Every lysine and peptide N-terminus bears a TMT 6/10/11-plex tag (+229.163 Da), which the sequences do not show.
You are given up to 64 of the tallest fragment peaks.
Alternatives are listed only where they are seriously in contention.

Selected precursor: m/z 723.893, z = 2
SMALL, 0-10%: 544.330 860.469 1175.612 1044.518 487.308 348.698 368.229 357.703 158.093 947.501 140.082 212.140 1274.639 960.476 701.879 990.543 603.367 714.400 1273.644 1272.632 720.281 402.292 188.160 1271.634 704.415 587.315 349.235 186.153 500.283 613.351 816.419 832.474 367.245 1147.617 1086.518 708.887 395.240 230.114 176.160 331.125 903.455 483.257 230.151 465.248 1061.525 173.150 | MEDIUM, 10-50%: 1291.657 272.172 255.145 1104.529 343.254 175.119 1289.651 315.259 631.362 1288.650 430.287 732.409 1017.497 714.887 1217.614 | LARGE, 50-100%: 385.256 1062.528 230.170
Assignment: LSGGSTQSDIPR
Match confidence: 0.99
Molecular formula: C57[13C]4H104N17[15N]O22
Calculated monoisotopic mass: 1445.7677 Da
Bonds covered: 11 of 11
Protein match: Uncharacterized protein, isoform D (Dmel\CG18304, M9PCE3)
Protein positions: 1761-1772
Explained peaks: 175.119 y1, 272.172 y2, 385.256 y3, 500.283 y4, 587.315 y5, 816.419 y7, 903.455 y8, 960.476 y9, 1017.497 y10, 1104.529 y11, 343.254 b1, 430.287 b2, 487.308 b3, 544.330 b4, 631.362 b5, 732.409 b6, 860.469 b7, 947.501 b8, 1062.528 b9, 1175.612 b10, 158.093 y1-NH3, 255.145 y2-NH3, 367.245 y3-H2O, 368.229 y3-NH3, 483.257 y4-NH3, 1086.518 y11-H2O, 613.351 b5-H2O, 714.400 b6-H2O, 1044.518 b9-H2O, 315.259 a1, 402.292 a2, 603.367 a5, 704.415 a6, 832.474 a7, 1147.617 a10, 714.887 p-H2O++, 230.114 internal-TQ, 331.125 internal-QSD, 230.170 whole tag

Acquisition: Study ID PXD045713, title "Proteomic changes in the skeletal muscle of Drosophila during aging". Sample organism: Drosophila melanogaster. Recorded for this sample: run type: fraction series; strain: w1118; material: thorax (skeletal muscle), male; mixed conditions: age 1 week and 8 weeks; fraction: 15. The proteins were cleaved with trypsin. Precursors were fragmented using HCD; instrument: Orbitrap Fusion.